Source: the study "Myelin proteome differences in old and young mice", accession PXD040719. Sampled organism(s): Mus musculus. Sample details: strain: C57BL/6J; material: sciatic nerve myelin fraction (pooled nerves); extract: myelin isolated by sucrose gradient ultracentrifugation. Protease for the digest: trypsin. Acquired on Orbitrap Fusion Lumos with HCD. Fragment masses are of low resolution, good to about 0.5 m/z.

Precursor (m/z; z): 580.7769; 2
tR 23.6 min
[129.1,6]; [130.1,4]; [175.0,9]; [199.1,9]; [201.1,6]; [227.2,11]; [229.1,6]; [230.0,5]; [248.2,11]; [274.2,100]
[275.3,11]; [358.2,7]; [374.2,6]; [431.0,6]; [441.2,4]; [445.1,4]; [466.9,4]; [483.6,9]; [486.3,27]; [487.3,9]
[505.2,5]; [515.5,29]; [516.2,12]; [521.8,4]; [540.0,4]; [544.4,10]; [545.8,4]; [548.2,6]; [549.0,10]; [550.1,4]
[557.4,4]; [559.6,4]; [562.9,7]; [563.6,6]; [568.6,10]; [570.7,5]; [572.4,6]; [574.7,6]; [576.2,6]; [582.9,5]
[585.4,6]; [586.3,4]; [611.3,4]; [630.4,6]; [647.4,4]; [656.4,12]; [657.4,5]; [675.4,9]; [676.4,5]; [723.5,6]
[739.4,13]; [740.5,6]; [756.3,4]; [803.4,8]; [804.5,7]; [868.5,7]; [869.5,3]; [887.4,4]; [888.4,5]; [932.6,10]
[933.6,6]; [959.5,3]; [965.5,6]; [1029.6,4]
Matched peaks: y1 at 175.0 | a2 at 201.1 | b2 at 229.1 | y2 at 274.2 | b3 at 358.2 | y4 at 486.3 | y4 13C at 487.3 | b4 at 505.2 | y9^2+ at 515.5 | a5 at 548.2 | b5 at 576.2 | y5 at 585.4 | y6 at 656.4 | y6 13C at 657.4 | b6 at 675.4 | b6 13C at 676.4 | y7 at 803.4 | b8 at 887.4 | y8 at 932.6 | y8 13C at 933.6 | y9 at 1029.6
Sequence: MPEM[Oxidation]AVPDVR
Estimated confidence: confident, 99%
Next best: none found
Mods: oxidation on M4; Formula: C48H81N13O16S2; Explained intensity: 51%; Cleavages seen: 8 of 9; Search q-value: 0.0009; From protein: Periaxin (Prx, O55103); Observed mass: 1159.539 Da; Residues whose order the peaks leave open: P7-D8